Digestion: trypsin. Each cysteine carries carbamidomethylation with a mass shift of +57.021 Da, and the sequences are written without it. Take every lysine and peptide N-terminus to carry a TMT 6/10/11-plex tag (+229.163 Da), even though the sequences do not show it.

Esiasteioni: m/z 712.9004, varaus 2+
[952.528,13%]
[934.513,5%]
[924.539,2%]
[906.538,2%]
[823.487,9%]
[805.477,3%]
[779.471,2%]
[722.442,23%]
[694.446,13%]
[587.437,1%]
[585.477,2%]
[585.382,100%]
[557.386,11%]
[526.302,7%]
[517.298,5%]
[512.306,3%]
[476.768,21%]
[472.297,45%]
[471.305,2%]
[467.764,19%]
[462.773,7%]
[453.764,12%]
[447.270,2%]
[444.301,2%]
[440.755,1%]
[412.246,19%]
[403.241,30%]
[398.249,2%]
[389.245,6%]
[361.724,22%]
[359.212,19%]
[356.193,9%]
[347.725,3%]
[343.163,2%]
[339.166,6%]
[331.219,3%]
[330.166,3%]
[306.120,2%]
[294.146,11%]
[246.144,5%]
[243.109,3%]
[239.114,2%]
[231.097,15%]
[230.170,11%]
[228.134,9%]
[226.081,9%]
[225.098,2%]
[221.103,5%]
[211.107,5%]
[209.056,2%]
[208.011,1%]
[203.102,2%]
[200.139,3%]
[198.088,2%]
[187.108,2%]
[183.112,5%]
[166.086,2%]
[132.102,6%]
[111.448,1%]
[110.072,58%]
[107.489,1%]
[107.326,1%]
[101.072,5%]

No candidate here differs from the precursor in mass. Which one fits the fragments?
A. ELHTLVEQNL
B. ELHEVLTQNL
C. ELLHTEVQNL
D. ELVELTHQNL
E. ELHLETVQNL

C: ELLHTEVQNL.

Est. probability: 99%
Peak assignments:
m/z 132.10: y1
m/z 246.14: y2
m/z 359.21: b1
m/z 472.30: b2
m/z 585.38: b3
m/z 722.44: b4
m/z 823.49: b5
m/z 412.25: b5²⁺
m/z 952.53: b6
m/z 476.77: b6²⁺
m/z 526.30: b7²⁺
m/z 228.13: y2-H2O
m/z 356.19: y3-H2O
m/z 805.48: b5-H2O
m/z 403.24: b5-H2O²⁺
m/z 934.51: b6-H2O
m/z 467.76: b6-H2O²⁺
m/z 517.30: b7-H2O²⁺
m/z 331.22: a1
m/z 444.30: a2
m/z 557.39: a3
m/z 694.45: a4
m/z 924.54: a6
m/z 203.10: internal TE-CO
m/z 221.10: internal HT-H2O
m/z 231.10: internal TE
m/z 239.11: internal HT
m/z 243.11: internal QN
m/z 330.17: internal TEV
m/z 101.07: Q immonium
m/z 110.07: H immonium
m/z 230.17: tag ion